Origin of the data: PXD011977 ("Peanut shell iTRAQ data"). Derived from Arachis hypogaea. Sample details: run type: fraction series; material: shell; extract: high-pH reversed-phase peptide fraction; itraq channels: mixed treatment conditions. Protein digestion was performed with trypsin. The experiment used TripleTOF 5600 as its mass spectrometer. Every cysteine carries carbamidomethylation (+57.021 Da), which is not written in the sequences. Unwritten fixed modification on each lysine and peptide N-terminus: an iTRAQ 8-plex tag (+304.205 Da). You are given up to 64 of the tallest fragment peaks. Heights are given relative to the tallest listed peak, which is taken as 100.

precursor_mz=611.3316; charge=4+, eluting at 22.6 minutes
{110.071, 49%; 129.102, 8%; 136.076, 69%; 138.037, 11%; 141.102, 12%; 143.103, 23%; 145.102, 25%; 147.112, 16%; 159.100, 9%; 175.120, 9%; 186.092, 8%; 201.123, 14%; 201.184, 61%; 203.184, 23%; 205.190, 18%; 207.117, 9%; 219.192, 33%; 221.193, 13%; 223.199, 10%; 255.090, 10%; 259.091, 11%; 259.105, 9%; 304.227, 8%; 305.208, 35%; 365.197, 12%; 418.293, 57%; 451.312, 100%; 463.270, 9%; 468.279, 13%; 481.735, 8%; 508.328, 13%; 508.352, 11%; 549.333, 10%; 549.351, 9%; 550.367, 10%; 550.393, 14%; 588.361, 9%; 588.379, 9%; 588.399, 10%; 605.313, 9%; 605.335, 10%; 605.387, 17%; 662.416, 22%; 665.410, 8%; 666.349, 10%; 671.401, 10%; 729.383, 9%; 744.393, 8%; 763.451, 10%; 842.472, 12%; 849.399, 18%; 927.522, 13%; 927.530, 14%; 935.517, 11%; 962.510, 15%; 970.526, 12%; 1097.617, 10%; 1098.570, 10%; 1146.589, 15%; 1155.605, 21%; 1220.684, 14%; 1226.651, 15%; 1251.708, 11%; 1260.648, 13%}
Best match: SAHELQQGAVEFGYAVK
Confidence: very high
Alternative assignments: none in contention
Modified residues: only the fixed ones
Formula: C96[13C]14H172N28[15N]2O32
Monoisotopic mass: 2441.3164 Da
Precursor error: -7.8 ppm
Explained intensity: 30%
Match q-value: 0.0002
Measured neutral mass: 2441.297 Da
Order not fixed by the main ion series: S1-E4, V10-A15
Ions assigned:
110.07  imm(H)
136.08  imm(Y)
365.20  b4^2
451.31  y1
550.39  y2
605.31  b9-17^2
729.38  b4
842.47  b5
970.53  b6
1098.57  b7
1155.61  b8
1226.65  b9